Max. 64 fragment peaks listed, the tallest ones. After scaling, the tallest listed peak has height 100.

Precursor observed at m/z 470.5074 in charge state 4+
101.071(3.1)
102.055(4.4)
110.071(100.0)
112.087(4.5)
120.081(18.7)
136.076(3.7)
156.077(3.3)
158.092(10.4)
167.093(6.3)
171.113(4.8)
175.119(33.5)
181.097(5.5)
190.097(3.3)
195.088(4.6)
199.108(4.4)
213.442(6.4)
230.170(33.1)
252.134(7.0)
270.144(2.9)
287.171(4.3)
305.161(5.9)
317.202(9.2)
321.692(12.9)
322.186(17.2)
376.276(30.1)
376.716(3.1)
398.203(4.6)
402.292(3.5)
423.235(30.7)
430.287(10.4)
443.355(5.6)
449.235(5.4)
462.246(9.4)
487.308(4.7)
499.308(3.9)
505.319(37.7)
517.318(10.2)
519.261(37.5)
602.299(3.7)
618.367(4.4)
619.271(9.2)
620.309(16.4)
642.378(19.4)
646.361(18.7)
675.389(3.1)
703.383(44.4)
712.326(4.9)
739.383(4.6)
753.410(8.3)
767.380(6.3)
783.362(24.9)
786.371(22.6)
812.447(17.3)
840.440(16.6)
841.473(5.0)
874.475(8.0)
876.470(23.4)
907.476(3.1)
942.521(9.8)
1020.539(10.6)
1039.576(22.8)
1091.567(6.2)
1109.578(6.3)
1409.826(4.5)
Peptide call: [+229.1629]-SLSEGHPTAQHEK[+229.1629]
Match probability: 0.99
Modifications: a TMT 6/10/11-plex tag on the N-terminus and a TMT 6/10/11-plex tag on K13
Theoretical neutral mass: 1878.0001 Da
Error: +0.2 ppm
Intensity explained: 60%
Cleavages seen: 12 of 12
Protein: Very long-chain specific acyl-CoA dehydrogenase, mitochondrial (ACADVL, P49748)
Assignments: imm. Q at 101.071, imm. E at 102.055, imm. H at 110.071, int. GH-CO at 167.093, int. PT-CO at 171.113, int. PT-H2O at 181.097, int. GH at 195.088, int. PT at 199.108, intact tag at 230.170, int. PTA-H2O at 252.134, int. PTA at 270.144, b1 at 317.202, y3++ at 321.692, y1 at 376.276, y4-H2O++ at 376.716, int. PTAQ at 398.203, a2 at 402.292, b2 at 430.287, y2-H2O at 487.308, b3-H2O at 499.308, y2 at 505.319, b3 at 517.318, a4 at 618.367, y3 at 642.378, b4 at 646.361, a5 at 675.389, b5 at 703.383, y4-NH3 at 753.410, a6 at 812.447, b6 at 840.440, y5 at 841.473, y6 at 942.521, b8-H2O at 1020.539, y7 at 1039.576, b9-H2O at 1091.567, b9 at 1109.578

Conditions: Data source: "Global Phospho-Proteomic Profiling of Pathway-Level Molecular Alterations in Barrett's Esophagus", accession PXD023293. Origin (species): Homo sapiens. Sample conditions: material: esophageal biopsy; multiplexed: Barrett's esophagus, paired adjacent normal and non-Barrett's control biopsies. Proteins were subjected to digestion with trypsin. The mass spectrometer was Q Exactive HF-X. The software merged each recognised isotope cluster into one peak at charge 1.